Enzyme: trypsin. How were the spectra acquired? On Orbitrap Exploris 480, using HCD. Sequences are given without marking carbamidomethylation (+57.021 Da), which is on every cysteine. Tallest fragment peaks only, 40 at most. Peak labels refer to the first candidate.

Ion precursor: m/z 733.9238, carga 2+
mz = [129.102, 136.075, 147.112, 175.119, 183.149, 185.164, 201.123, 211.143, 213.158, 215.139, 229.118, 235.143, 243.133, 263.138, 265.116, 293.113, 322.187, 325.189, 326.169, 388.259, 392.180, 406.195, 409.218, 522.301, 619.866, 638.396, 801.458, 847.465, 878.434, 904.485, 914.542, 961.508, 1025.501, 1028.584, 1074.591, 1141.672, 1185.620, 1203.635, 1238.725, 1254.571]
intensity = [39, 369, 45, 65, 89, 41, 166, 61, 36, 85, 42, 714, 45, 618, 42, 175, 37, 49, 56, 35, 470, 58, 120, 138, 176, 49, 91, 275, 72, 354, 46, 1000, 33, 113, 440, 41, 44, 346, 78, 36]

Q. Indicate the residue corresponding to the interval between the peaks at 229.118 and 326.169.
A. The interval measures 97.051 and matches proline (P), residue mass 97.053.

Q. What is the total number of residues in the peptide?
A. 12 amino acid residues.

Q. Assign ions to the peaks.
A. 136.075 Imm-Y, 619.866 y10^2+, 201.123 a2, 1028.584 y8, 801.458 y6, 1238.725 y10, 326.169 b3, 638.396 y5, 914.542 y7, 147.112 y1, 229.118 b2, 1141.672 y9, 129.102 y1-H2O, 388.259 y3

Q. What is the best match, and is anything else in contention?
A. DLPLNLYHIQLK
Conf.: 99%
Probable co-eluting peptide: VYELGGPEVLSFR, 2+, precursor 733.39. Ions: 175.119 y1, 263.138 b2, 322.187 y2, 392.180 b3, 409.218 y3, 522.301 y4, 847.465 y7, 904.485 y8, 961.508 y9, 1074.591 y10, 1203.635 y11